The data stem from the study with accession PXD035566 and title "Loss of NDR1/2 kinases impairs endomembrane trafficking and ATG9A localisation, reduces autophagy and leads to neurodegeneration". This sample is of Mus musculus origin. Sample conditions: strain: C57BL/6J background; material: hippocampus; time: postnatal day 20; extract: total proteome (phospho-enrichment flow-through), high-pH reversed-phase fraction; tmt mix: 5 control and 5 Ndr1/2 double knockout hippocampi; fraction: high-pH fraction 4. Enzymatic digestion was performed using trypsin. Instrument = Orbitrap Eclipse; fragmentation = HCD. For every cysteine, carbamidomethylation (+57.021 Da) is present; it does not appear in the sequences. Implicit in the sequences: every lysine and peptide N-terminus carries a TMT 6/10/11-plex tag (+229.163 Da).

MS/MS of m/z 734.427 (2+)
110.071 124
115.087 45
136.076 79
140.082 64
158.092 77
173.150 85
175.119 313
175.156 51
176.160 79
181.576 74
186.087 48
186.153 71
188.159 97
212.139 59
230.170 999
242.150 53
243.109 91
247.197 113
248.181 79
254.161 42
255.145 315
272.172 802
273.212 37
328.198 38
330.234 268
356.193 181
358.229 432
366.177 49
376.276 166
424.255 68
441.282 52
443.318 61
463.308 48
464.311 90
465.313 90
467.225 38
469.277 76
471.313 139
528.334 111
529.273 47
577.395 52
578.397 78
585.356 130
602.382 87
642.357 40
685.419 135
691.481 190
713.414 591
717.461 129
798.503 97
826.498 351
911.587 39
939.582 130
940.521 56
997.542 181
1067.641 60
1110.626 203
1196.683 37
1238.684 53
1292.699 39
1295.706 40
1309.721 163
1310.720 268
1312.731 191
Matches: {"QLGGQLIQEPR": "firm, 99%"}
Formula: C61[13C]4H111N18[15N]O19 | Calculated monoisotopic mass: 1466.8408 Da | Matched intensity: 66% | Protein match: Netrin receptor UNC5A (Unc5a, Q8K1S4) | Observed mass: 1466.839 Da | Order taken from the database: none
Peaks accounted for:
| m/z | ion |
|---|---|
| 158.092 | y1-17 |
| 175.119 | y1 |
| 186.087 | internal-GQ |
| 230.170 | cleaved tag |
| 242.150 | internal-QL |
| 243.109 | internal-GGQ |
| 254.161 | y2-18 |
| 255.145 | y2-17 |
| 272.172 | y2 |
| 330.234 | a1 |
| 356.193 | internal-LGGQ |
| 358.229 | b1 |
| 443.318 | a2 |
| 471.313 | b2 |
| 528.334 | b3 |
| 529.273 | y4 |
| 585.356 | b4 |
| 642.357 | y5 |
| 685.419 | a5 |
| 713.414 | b5 |
| 798.503 | a6 |
| 826.498 | b6 |
| 911.587 | a7 |
| 939.582 | b7 |
| 940.521 | y8 |
| 997.542 | y9 |
| 1067.641 | b8 |
| 1110.626 | y10 |
| 1196.683 | b9 |